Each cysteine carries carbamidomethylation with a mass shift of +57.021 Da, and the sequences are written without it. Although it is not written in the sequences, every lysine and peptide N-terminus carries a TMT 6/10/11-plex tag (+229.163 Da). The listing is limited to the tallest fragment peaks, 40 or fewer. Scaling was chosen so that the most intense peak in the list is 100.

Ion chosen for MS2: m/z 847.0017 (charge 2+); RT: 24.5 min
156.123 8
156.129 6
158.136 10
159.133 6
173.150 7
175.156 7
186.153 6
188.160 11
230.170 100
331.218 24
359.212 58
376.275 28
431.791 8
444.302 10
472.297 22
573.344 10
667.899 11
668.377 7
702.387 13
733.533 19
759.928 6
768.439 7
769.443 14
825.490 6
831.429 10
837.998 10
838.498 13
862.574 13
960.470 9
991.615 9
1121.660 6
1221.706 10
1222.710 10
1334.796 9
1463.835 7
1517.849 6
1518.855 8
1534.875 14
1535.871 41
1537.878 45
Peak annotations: y1 at 376.275; y2 at 733.533; y3 at 862.574; y4 at 991.615; y6 at 1221.706; y7 at 1334.796; y7++ at 667.899; b1 at 359.212; b2 at 472.297; b3 at 573.344; b4 at 702.387; b5 at 831.429; b6 at 960.470; a1 at 331.218; a2 at 444.302; parent-H2O++ at 837.998; cleaved tag at 230.170; parent-H2O++ isotope at 838.498; y6 isotope at 1222.710
Rank 1: ELTEEEKK 0.99
Monoisotopic mass: 1691.9914 Da; Mass error: -1.5 ppm; Explained intensity: 62%; Cleavages seen: 7 of 7; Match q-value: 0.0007; Protein match: Titin (Ttn, A2ASS6); Protein's organism: Mus musculus; Residues whose order the peaks leave open: none

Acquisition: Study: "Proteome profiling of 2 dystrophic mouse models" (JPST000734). Origin (species): Mus musculus. Protease: trypsin. Instrument = Q Exactive; fragmentation = HCD.